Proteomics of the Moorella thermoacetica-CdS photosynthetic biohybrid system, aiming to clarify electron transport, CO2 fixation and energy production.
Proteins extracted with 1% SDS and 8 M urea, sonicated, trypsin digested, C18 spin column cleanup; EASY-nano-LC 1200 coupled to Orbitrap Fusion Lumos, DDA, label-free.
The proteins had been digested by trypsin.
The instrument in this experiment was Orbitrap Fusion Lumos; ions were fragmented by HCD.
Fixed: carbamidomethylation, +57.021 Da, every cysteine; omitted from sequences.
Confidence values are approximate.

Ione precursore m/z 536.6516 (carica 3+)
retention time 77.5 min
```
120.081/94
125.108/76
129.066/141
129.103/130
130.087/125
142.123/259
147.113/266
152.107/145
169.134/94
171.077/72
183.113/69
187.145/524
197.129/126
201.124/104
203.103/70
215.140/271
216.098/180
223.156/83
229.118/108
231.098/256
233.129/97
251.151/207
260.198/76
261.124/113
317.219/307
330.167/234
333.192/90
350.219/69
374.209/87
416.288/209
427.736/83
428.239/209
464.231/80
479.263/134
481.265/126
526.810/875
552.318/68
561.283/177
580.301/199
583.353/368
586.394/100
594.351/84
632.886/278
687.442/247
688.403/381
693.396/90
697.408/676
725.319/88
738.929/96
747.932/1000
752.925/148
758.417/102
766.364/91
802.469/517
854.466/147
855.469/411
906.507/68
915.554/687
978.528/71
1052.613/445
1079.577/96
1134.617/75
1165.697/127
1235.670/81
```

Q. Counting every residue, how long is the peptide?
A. 15 residues.

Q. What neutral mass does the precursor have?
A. Applying (m/z − 1.00728) × 3 yields 1606.933 Da.

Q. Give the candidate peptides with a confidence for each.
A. LTEVLHLDTGIVGIK
Conf.: very high
Other possibilities: -

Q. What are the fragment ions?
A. 129.103 = y1-H2O | 130.087 = y1-NH3 | 147.113 = y1 | 187.145 = a2 | 197.129 = b2-H2O | 201.124 = int(EV-CO) | 203.103 = int(TE-CO) | 215.140 = b2 | 223.156 = int(LH-CO) | 229.118 = int(EV) | 231.098 = int(TE) | 251.151 = int(LH) | 260.198 = y2 | 317.219 = y3 | 330.167 = int(TEV) | 350.219 = int(VLH) | 416.288 = y4 | 479.263 = int(EVLH) | 526.810 = y10++ | 583.353 = y11++ | 586.394 = y6 | 632.886 = y12++ | 687.442 = y7 | 688.403 = y13-H2O++ | 693.396 = b6 | 697.408 = y13++ | 738.929 = y14-H2O++ | 747.932 = y14++ | 802.469 = y8 | 915.554 = y9 | 1052.613 = y10 | 1079.577 = b10 | 1165.697 = y11

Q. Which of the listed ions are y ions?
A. y1, y2, y3, y4, y6, y7, y8, y9, y10, y11, y12, y13 and y14.

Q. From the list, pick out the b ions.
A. b2, b6 and b10.